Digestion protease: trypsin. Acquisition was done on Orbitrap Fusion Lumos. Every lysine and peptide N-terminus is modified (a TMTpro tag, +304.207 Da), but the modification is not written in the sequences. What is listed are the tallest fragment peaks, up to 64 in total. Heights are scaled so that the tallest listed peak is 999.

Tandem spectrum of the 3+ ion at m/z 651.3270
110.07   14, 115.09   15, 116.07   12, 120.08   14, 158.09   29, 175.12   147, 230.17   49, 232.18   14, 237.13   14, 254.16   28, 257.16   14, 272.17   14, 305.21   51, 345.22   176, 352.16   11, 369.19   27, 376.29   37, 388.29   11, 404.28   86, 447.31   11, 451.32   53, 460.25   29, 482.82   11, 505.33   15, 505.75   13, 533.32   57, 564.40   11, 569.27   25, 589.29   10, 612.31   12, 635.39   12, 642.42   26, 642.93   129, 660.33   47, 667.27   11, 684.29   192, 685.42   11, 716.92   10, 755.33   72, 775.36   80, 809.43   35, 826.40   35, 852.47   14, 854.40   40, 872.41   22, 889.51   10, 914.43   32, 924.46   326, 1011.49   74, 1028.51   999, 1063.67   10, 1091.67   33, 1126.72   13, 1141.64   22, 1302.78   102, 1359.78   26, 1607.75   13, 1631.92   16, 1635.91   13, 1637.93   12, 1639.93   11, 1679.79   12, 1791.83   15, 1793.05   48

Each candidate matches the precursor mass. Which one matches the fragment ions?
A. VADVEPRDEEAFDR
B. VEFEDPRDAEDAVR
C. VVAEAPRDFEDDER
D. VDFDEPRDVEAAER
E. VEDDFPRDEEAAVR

B, sequence VEFEDPRDAEDAVR. b and y ions matched to peaks: 2 for A, 12 for B, 2 for C, 2 for D and 5 for E.

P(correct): 0.99
Fragment annotation:
mz,ion
1028.51,y9
924.46,b5
684.29,internal PRDAED
345.22,y3
175.12,y1
404.28,b1
775.36,y7
1011.49,y9-NH3
533.32,b2
305.21,cleaved tag
660.33,y6
376.29,a1
809.43,b4
914.43,y8-NH3
460.25,y4
158.09,y1-NH3
254.16,internal PR
369.19,internal DPR
569.27,internal PRDAE
505.33,a2
257.16,y2-NH3
120.08,immonium F
505.75,y9-H2O++
1607.75,b11
589.29,y5